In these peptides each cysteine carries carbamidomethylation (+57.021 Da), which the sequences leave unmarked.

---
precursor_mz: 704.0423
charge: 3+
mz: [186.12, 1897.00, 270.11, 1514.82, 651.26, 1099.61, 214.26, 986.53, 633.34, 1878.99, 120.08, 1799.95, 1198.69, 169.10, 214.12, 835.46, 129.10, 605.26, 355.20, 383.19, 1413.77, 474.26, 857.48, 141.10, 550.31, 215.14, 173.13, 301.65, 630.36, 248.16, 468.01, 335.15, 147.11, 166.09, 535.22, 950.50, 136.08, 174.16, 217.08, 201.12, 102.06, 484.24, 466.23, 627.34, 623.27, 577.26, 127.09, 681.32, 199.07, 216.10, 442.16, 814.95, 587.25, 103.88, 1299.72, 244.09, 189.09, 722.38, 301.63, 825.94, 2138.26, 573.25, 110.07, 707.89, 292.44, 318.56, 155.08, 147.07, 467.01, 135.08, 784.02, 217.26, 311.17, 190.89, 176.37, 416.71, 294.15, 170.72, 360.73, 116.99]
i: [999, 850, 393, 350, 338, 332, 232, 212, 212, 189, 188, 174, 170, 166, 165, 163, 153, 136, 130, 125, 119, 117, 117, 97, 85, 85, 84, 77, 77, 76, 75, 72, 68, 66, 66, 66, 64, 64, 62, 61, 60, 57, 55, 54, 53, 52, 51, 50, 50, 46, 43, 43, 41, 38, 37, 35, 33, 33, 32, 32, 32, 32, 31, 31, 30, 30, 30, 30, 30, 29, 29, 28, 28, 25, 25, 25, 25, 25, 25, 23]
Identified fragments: y1 +K 147.11, y2 +T 248.16, y4 +PE 474.26, y5 +R 630.36, y7 +NL 857.48, y8 +E 986.53, y9 +L 1099.61, y9^2+ 550.31, y10 +V 1198.69, y11 +T 1299.72, y12 +N 1413.77, y13 +T 1514.82, y16 +GDI 1799.95, y17 +P 1897.00, b2 +NV 214.12, b3 +P 311.17, y1-H2O 129.10, y17-H2O 1878.99, b3-NH3 294.15, a2 186.12, internal PG-CO 127.09, internal PG 155.08, internal TV-CO 173.13, internal TV 201.12, internal IT 215.14, internal TN 216.10, internal EN 244.09, internal PGD 270.11, internal PGDI 383.19, internal PGDIT 484.24, Imm-E 102.06
Putative peptide: NVPGDITNTVLENLRPETK (confidence 99%)
Modifications: none
Monoisotopic mass: 2109.1066 Da
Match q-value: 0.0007
Order taken from the database: N1-V2, G4-I6, N13-L14, P16-E17

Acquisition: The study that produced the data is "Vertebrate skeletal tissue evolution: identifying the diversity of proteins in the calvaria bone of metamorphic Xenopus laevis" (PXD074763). This one is from Xenopus laevis. The sample: material: calvaria bone (frontoparietal); time: stage NF60 (metamorphic tadpole). Peptides were produced with trypsin as the protease. The mass spectrometer used for acquisition was Q Exactive HF-X. Where isotope peaks gave a fragment's charge, it was converted to its singly charged m/z.